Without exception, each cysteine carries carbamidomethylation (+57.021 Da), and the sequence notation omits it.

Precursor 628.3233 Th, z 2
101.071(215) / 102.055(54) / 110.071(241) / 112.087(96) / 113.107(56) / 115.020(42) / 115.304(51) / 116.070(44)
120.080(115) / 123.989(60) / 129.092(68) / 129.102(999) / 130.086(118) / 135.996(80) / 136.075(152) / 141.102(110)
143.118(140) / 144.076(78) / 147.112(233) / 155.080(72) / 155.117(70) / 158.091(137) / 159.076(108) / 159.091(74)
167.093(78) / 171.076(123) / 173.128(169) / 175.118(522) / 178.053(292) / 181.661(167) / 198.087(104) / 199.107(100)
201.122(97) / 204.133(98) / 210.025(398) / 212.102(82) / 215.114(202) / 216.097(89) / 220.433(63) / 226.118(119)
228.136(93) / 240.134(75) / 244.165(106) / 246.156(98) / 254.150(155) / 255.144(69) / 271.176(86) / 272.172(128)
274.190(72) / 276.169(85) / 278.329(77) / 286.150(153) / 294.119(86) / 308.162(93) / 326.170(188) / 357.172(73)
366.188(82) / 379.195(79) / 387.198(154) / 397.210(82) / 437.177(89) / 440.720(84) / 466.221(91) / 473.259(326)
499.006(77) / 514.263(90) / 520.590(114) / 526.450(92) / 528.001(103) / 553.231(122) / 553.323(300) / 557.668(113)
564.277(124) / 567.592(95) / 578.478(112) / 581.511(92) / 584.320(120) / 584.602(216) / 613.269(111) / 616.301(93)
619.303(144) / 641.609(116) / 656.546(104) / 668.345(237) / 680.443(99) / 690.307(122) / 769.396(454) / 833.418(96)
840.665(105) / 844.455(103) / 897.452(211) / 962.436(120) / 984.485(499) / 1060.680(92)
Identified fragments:
175.118  y1
246.156  y2
553.323  y5
668.345  y6
769.396  y7
897.452  y8
984.485  y9
159.076  b2
158.091  y1-NH3
366.188  y3-NH3
440.720  y8-NH3^2
254.150  b3-H2O
244.165  a3
101.071  imm. Q
110.071  imm. H
112.087  imm. R-NH3
Putative peptide: ASLSQTDGLHAR - 99%
PTMs: none | Theoretical neutral mass: 1254.6317 Da | Precursor mass error: +0.3 ppm | Intensity explained: 27% | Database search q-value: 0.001 | Protein: Serine/threonine-protein kinase MRCK gamma (Cdc42bpg, Q80UW5) | Location: 469-480 | Taxon: Mus musculus

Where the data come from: Organism(s): Mus musculus. Sample details: material: keratinocytes; genotype: Cre-inducible TurboID-MAP3K1 transgenic. Proteolysis: trypsin. Instrument: Orbitrap Eclipse, HCD.